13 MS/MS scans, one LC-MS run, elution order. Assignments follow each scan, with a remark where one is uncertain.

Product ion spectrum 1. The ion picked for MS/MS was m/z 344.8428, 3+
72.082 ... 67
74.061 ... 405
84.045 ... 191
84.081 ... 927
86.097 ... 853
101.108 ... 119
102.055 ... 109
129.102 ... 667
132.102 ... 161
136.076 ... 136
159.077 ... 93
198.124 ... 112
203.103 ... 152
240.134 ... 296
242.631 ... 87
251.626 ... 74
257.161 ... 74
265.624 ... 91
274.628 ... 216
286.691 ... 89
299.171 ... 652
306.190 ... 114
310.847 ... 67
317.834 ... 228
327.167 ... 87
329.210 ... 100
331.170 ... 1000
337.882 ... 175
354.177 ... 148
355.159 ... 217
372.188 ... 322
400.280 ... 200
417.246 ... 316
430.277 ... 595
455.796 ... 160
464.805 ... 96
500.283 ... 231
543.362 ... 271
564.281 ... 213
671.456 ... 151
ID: not identified

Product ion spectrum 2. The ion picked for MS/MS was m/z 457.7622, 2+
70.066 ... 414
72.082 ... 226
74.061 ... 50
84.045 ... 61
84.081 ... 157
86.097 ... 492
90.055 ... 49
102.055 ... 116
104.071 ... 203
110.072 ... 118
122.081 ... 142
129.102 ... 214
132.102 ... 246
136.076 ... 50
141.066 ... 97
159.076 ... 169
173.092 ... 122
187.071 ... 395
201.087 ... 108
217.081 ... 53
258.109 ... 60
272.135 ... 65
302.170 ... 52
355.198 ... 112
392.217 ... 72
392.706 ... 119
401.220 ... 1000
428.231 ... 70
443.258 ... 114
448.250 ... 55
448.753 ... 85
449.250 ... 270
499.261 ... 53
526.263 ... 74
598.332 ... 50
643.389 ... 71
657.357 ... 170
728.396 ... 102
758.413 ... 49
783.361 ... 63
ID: RDGVAQRL (prob. 0.80)
Explained peaks: Imm-V = 72.08 | Imm-Q-17 = 84.05 | Imm-L/I = 86.10 | y1 = 132.10 | b2 = 272.14 | b7^2 = 392.22 | b4 = 428.23 | parent-18^2 = 448.75 | parent-17^2 = 449.25 | b5 = 499.26 | y6 = 643.39 | y7 = 758.41

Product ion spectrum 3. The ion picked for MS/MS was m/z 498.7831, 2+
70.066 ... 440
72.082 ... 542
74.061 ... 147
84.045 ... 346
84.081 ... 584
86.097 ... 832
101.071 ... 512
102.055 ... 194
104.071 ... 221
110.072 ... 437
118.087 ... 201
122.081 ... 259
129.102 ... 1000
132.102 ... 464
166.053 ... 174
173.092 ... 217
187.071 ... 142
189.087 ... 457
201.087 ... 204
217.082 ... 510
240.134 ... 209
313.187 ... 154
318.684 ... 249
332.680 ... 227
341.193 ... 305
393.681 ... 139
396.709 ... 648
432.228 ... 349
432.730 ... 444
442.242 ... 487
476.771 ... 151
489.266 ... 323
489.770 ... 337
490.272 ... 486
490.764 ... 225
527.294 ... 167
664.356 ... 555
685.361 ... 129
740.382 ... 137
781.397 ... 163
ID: no peptide assigned

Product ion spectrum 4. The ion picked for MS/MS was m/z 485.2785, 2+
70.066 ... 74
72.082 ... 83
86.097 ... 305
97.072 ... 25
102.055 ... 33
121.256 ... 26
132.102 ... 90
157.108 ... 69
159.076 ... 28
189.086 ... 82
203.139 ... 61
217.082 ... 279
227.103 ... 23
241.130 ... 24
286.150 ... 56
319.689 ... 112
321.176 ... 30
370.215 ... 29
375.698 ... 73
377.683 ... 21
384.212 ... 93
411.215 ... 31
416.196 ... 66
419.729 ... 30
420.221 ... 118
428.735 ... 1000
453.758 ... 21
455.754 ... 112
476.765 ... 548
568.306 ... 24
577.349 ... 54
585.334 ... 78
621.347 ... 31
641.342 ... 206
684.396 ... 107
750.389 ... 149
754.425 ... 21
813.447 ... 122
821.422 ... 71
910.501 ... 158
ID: REVPREAL (prob. 0.90)
Mods: none
Theoretical neutral mass: 968.5403 Da
Residues whose order the peaks leave open: P4-R5
Explained peaks: Imm-P = 70.07 | Imm-V = 72.08 | Imm-L/I = 86.10 | Imm-E = 102.06 | y1 = 132.10 | y2 = 203.14 | b2 = 286.15 | b5^2 = 319.69 | b6-17^2 = 375.70 | b6^2 = 384.21 | b7-17^2 = 411.22 | b7^2 = 419.73 | parent-17^2 = 476.77 | y5-17 = 568.31 | y5 = 585.33 | b5-17 = 621.35 | y6 = 684.40 | b6-17 = 750.39 | y7 = 813.45 | b7-17 = 821.42

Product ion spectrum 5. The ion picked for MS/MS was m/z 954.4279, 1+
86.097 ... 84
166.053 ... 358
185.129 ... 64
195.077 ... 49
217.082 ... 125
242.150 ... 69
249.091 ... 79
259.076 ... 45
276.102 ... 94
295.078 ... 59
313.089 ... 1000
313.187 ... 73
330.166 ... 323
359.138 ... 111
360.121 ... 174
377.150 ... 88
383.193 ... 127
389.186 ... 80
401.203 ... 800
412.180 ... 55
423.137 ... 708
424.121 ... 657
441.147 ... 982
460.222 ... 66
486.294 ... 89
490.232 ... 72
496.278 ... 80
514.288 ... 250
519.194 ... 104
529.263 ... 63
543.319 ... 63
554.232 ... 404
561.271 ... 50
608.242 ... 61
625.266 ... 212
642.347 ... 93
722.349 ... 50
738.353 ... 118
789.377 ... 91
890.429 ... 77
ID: TDLLMNTM[Oxidation] (prob. 0.80)
Explained peaks: Imm-L/I = 86.10 | y1 = 166.05 | b2 = 217.08 | y2-18 = 249.09 | b3 = 330.17 | y5-64 = 561.27 | y5-17 = 608.24 | y5 = 625.27 | y6 = 738.35 | b7 = 789.38 | parent-64 = 890.43

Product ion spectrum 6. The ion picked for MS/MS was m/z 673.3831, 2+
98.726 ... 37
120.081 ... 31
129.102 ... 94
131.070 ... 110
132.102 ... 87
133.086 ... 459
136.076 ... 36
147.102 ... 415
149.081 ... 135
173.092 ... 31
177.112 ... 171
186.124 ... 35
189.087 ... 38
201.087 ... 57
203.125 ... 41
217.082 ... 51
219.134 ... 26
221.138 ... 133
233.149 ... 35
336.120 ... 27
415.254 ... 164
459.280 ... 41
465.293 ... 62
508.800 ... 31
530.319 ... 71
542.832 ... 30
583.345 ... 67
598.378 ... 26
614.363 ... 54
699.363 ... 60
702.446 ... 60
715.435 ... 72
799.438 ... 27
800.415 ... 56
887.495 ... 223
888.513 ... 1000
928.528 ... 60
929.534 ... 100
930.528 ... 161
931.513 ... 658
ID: none found

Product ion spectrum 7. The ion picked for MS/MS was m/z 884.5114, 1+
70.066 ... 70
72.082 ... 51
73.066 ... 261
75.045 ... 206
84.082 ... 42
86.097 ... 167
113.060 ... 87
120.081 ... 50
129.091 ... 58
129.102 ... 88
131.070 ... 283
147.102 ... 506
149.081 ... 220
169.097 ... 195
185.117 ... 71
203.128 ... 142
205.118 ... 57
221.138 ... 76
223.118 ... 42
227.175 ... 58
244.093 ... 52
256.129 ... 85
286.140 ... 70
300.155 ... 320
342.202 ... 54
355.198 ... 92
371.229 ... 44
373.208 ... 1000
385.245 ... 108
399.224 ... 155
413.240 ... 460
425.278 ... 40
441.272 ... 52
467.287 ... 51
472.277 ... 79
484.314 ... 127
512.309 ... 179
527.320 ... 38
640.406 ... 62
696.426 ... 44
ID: ADLLVPASV (prob. 0.85)
Mods: none
Theoretical neutral mass: 883.5015 Da
Protein: PH-interacting protein (PHIP, Q8WWQ0)
Protein positions: 1727-1735
Residues whose order the peaks leave open: A1-L3, P6-A7, S8-V9
Explained peaks: Imm-P = 70.07 | Imm-V = 72.08 | Imm-L/I = 86.10 | int PA = 169.10 | y2 = 205.12 | int LL = 227.18 | int PAS = 256.13 | b3 = 300.16 | int DLL = 342.20 | y4-18 = 355.20 | y4 = 373.21 | a4 = 385.25 | b4 = 413.24 | int DLLV = 441.27 | y5 = 472.28 | a5 = 484.31 | b5 = 512.31

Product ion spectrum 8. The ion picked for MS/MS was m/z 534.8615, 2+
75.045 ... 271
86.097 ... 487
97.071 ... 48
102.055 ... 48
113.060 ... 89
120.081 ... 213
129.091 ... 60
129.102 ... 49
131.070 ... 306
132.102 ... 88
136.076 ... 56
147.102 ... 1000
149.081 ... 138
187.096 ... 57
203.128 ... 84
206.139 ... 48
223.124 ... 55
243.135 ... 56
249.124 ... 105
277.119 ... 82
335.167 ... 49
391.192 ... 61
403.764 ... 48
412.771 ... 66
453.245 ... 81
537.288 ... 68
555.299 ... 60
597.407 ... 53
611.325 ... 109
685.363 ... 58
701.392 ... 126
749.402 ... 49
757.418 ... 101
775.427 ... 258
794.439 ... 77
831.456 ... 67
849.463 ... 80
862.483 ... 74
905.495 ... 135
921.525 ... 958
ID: no reliable match

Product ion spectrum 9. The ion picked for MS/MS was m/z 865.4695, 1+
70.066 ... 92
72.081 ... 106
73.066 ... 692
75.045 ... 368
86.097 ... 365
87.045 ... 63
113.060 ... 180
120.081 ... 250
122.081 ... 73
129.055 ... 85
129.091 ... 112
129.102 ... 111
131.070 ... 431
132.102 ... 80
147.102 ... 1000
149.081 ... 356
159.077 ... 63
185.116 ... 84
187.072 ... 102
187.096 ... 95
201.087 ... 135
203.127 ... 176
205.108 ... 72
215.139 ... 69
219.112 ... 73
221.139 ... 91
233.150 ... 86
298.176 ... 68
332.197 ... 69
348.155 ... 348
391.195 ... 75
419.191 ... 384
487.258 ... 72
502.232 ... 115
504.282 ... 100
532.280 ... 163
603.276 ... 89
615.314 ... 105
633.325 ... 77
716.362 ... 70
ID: AEFALTTI (prob. 0.95)
Mods: none
Theoretical neutral mass: 864.4593 Da
Protein: TATA-binding protein-associated factor 172 (BTAF1, O14981)
Protein positions: 1027-1034
Residues whose order the peaks leave open: A1-E2
Explained peaks: Imm-L/I = 86.10 | Imm-F = 120.08 | y1 = 132.10 | b2 = 201.09 | y2-18 = 215.14 | y2 = 233.15 | int FAL = 332.20 | b3 = 348.16 | a4 = 391.20 | b4 = 419.19 | a5 = 504.28 | b5 = 532.28 | b6-18 = 615.31 | b6 = 633.33 | b7-18 = 716.36

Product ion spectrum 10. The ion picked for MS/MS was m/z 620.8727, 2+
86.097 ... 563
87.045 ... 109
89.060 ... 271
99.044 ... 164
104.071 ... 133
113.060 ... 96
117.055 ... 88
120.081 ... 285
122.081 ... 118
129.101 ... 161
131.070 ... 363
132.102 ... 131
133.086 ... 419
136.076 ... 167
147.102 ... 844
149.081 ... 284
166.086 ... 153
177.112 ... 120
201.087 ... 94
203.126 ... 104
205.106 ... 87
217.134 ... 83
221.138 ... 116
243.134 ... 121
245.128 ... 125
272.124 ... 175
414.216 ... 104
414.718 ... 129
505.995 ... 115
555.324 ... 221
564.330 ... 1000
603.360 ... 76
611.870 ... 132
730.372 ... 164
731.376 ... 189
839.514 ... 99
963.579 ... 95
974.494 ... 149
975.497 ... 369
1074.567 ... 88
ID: unidentified

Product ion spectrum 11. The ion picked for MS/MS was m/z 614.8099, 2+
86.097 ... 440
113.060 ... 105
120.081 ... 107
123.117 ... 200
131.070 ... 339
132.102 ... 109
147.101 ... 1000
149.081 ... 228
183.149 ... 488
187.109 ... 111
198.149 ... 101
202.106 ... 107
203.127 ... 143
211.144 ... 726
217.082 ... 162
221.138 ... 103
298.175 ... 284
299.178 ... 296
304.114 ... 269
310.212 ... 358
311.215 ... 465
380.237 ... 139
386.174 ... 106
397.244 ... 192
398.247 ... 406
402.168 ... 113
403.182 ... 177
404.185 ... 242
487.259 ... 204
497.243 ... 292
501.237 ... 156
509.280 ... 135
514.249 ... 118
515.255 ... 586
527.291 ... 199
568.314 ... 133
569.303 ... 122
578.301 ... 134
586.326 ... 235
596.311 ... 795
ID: no peptide assigned

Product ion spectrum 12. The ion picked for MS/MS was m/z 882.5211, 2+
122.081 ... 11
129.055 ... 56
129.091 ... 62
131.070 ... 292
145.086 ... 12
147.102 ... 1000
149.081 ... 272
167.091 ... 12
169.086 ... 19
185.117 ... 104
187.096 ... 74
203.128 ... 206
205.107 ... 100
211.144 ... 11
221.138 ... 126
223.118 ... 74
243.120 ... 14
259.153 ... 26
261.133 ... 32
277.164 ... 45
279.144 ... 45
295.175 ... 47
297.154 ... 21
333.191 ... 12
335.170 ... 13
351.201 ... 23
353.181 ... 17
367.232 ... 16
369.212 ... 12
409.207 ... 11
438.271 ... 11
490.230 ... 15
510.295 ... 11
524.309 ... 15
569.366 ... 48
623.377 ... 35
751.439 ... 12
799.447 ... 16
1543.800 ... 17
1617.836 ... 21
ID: no peptide assigned

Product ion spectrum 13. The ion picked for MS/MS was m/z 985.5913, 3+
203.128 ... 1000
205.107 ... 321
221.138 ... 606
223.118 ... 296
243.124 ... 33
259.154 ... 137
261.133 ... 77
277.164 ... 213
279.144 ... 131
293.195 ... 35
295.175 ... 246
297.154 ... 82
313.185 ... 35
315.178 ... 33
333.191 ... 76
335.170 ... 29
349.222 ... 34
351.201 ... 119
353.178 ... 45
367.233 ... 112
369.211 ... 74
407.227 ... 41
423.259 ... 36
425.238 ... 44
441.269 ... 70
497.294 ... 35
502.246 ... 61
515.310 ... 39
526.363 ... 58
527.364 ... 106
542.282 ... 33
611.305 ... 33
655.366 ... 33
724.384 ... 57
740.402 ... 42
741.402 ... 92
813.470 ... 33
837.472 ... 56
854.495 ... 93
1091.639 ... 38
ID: no reliable match

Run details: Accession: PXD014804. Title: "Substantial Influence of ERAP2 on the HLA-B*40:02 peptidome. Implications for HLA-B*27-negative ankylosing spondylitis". Species: Homo sapiens. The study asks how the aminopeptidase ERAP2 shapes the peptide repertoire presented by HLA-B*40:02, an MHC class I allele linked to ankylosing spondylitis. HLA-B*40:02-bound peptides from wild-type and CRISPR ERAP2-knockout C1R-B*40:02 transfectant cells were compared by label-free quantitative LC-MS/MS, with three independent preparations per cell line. Conditions of this sample: strain: HMy2.C1R transfected with HLA-B*40:02; material: B lymphoblastoid cells; extract: HLA class I-bound peptides (W6/32 immunoaffinity, acid elution). These peptides were analyzed without prior protease digestion. MS2 spectra: HCD, acquired on Q Exactive.